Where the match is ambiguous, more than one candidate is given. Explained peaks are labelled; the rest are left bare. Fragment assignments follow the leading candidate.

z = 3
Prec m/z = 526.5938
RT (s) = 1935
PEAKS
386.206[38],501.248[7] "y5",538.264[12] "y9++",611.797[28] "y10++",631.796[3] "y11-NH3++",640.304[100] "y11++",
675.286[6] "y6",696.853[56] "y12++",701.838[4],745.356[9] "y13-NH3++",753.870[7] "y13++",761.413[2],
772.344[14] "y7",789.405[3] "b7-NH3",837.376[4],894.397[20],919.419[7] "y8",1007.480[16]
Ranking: {"ANLGFRFPC(pam)DGPGR": 0.85}
Modifications: propionamide on C9; Formula: C69H104N22O19S; Bond coverage: 9 of 13; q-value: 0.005; Measured neutral mass: 1576.760 Da; Residues the ladder does not order: D10-R14

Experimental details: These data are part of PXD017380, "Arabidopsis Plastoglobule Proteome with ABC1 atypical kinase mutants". Derived from Arabidopsis thaliana. The peptides result from digestion with trypsin. The peptides were measured on Q Exactive.